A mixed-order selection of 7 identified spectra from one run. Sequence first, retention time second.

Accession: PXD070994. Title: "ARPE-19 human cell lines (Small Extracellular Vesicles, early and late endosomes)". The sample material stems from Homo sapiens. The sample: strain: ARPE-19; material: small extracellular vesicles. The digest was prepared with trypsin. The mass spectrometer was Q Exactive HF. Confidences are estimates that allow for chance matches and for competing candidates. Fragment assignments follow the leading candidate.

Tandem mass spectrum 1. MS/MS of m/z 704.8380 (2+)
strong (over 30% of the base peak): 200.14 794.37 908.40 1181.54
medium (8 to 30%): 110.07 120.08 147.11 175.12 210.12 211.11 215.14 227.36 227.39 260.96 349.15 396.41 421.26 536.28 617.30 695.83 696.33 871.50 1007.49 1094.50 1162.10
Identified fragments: y1 +R = 175.12, y3 +FV = 421.26, y4 +D = 536.28, y6 +EE = 794.37, y7 +N = 908.40, y8 +V = 1007.49, y9 +S = 1094.50, y10 +S = 1181.54, b2-H2O = 210.12, b2-NH3 = 211.11, a2 = 200.14, parent-H2O^2 = 695.83, parent-NH3^2 = 696.33, F immonium = 120.08
Rank 1: QVSSVNEEDFVR [secure]
Elution time: 35.0 minutes

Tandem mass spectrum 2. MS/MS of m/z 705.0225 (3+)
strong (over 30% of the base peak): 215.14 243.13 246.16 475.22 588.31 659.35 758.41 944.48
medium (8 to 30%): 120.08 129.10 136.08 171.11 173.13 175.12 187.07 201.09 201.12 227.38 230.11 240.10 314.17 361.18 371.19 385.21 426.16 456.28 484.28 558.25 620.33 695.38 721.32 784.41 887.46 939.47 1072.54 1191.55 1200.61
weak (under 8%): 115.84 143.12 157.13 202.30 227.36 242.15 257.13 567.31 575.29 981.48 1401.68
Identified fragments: y1 +R = 175.12, y2 +A = 246.16, y3 +D = 361.18, y4 +N = 475.22, y5 +L = 588.31, y6 +A = 659.35, y7 +V = 758.41, y8 +E = 887.46, y9 +G = 944.48, y10 +Q = 1072.54, y11 +Q = 1200.61, b2 +LE = 243.13, b3 +A = 314.17, b4 +A = 385.21, b5 +V = 484.28, b8 +TQA = 784.41, y7-NH3^2 = 371.19, b6-H2O = 567.31, b7-H2O = 695.38, a2 = 215.14, a5 = 456.28, internal AV-CO = 143.12, internal AV = 171.11, internal VT-CO = 173.13, internal GE = 187.07, internal EA = 201.09, internal VT = 201.12, internal TQ = 230.11, internal AAV = 242.15, internal QQ = 257.13
Rank 1: LEAAVTQAEQQGEVALNDAR [secure]
Elution time: 55.4 minutes

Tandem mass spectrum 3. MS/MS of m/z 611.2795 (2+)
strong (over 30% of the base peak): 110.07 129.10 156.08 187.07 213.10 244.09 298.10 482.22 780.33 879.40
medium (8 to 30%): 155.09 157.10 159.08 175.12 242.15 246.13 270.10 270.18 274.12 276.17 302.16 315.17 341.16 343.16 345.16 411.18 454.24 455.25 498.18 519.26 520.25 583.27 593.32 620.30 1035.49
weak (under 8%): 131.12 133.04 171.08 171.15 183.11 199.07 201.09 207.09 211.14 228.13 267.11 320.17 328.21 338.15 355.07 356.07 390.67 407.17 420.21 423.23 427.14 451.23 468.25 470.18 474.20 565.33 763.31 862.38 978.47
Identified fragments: y1 +R = 175.12, y2 +T = 276.17, y4 +NE = 519.26, y5 +T = 620.30, y6 +C(cam) = 780.33, y6^2 = 390.67, y7 +V = 879.40, y8 +V = 978.47, y9 +G = 1035.49, b2 +DA = 187.07, b3 +G = 244.09, b4 +V = 343.16, y6-NH3 = 763.31, y7-NH3 = 862.38, a2 = 159.08, a4 = 315.17, internal AGV = 228.13, C(cam) immonium = 133.04
Rank 1: DAGVVC(cam)TNETR [secure]
Elution time: 19.5 minutes

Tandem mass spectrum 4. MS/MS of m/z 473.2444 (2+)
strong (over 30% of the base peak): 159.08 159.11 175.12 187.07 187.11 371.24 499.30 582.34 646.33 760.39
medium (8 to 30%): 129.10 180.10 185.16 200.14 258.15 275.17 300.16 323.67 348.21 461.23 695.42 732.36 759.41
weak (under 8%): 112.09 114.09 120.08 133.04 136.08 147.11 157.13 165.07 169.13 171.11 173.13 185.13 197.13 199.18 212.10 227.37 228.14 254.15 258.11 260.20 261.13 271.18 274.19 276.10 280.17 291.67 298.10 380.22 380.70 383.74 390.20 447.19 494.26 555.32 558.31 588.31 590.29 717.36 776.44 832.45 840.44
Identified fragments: y1 +R = 175.12, y2 +V = 274.19, y3 +P = 371.24, y4 +Q = 499.30, y5 +M(ox) = 646.33, y5^2 = 323.67, y6 +L = 759.41, y6^2 = 380.22, b2 +DA = 187.07, b3 +L = 300.16, b4 +M(ox) = 447.19, y5-CH4SO = 582.34, y5-CH4SO^2 = 291.67, y6-CH4SO = 695.42, y6-CH4SO^2 = 348.21, a2 = 159.08, R-NH3 immonium = 112.09
Rank 1: DALM(ox)QPVR [secure]
Elution time: 22.0 minutes

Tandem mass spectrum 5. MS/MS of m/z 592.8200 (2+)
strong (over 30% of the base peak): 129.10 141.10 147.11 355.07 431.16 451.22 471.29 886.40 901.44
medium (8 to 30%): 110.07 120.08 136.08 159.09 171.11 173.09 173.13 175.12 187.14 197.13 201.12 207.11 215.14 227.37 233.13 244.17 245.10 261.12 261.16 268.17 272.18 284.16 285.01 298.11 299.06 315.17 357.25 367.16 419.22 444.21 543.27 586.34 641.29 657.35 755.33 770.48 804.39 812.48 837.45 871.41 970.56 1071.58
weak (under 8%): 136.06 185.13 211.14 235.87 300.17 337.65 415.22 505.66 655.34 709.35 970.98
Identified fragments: y1 +K = 147.11, y2 +N = 261.16, y4 +PI = 471.29, y6 +AD = 657.35, y7 +M(ox) = 804.39, y8 +P = 901.44, y8^2 = 451.22, b2 +IG = 171.11, y1-H2O = 129.10, y8-CH4SO^2 = 419.22, internal PM(ox)AD = 431.16
Rank 1: IGIPM(ox)ADPINK [secure]
Elution time: 37.4 minutes

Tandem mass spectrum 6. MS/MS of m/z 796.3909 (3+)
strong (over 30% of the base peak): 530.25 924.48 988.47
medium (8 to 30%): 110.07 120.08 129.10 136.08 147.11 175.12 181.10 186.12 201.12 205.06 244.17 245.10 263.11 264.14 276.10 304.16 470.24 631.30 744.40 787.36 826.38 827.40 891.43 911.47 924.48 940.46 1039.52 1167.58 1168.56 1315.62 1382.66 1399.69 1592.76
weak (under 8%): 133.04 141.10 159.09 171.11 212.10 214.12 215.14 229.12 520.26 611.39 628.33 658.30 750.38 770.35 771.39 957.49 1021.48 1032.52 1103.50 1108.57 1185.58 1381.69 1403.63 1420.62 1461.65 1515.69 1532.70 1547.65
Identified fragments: y1 +R = 175.12, y2 +E = 304.16, y4 +PE = 530.25, y5 +T = 631.30, y6 +L = 744.40, y7 +M(ox) = 891.43, y8 +P = 988.47, y9 +D = 1103.50, b7 = 787.36, b9 +GI = 957.49, b11 +VE = 1185.58, b13 +VD = 1399.69, y8-CH4SO = 924.48, b7-NH3 = 770.35, b8-H2O = 826.38, b9-NH3 = 940.46, b9-H2O^2 = 470.24, b10-NH3 = 1039.52, b10-NH3^2 = 520.26, b11-H2O = 1167.58, b11-NH3 = 1168.56, b13-H2O = 1381.69, b13-NH3 = 1382.66, a2 = 264.14, internal GI = 171.11, internal IS = 201.12, internal TI = 215.14, internal VE = 229.12, internal PM(ox) = 245.10, H immonium = 110.07, Y immonium = 136.08
Rank 1: QYGTISHGIVEVDPM(ox)LTPEER [secure]
Elution time: 67.4 minutes

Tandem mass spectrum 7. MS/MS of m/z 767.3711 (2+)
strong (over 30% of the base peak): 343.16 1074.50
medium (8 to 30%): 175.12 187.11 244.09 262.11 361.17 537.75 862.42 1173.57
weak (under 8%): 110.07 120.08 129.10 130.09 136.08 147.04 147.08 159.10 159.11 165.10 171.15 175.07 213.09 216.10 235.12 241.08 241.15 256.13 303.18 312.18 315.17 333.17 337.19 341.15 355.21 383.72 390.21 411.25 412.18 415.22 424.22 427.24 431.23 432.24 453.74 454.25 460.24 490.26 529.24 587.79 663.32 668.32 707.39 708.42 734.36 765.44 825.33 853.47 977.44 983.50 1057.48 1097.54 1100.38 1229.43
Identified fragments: y1 +R = 175.12, y2 +Q = 303.18, y3 +S = 390.21, y5 +C(cam)I = 663.32, y6 +A = 734.36, y7 +Q = 862.42, y8 +D = 977.44, y9 +P = 1074.50, y9^2 = 537.75, y10 +V = 1173.57, b2 +SS = 175.07, b3 +S = 262.11, b4 +V = 361.17, b5 +V = 460.24, y9-NH3 = 1057.48, y9-NH3^2 = 529.24, b3-H2O = 244.09, b4-H2O = 343.16, a2 = 147.08, a4 = 333.17, a5 = 432.24, internal SV-CO = 159.11, internal SV = 187.11, internal PD = 213.09, internal SQ = 216.10, internal PDQ = 341.15, internal PDQA = 412.18
Rank 1: SSSVVPDQAC(cam)ISQR [secure]
Elution time: 28.8 minutes